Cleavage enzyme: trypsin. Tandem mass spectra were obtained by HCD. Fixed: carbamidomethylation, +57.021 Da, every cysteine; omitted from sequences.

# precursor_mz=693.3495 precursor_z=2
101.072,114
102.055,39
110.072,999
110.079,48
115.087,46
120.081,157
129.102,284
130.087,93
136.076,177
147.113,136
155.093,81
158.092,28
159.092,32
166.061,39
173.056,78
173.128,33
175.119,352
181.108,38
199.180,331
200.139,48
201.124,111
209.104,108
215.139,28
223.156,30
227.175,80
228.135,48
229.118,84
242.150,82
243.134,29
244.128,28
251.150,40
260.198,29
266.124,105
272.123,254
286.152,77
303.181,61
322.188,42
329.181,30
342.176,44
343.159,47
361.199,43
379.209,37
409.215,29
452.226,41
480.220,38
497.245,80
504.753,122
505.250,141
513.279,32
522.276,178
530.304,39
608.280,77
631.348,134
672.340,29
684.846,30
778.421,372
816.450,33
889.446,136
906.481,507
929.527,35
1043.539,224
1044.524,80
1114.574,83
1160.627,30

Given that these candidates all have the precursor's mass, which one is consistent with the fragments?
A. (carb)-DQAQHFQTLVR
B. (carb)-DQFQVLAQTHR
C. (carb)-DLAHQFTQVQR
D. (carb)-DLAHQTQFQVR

Option C.

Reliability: near certain
Marked peaks: Imm-Q (101.072); Imm-H (110.072); Imm-F (120.081); y1-NH3 (158.092); y1 (175.119); int. AH-CO (181.108); int. QV-CO (200.139); int. AH (209.104); int. QV (228.135); a2 (244.128); int. HQ (266.124); b2 (272.123); y2-NH3 (286.152); y2 (303.181); int. LAH (322.188); int. TQV (329.181); b3 (343.159); a4 (452.226); b4 (480.220); y4-NH3 (513.279); y8^2 (522.276); y4 (530.304); b5 (608.280); y5 (631.348); y6 (778.421); y7-NH3 (889.446); y7 (906.481); y8 (1043.539); y9 (1114.574)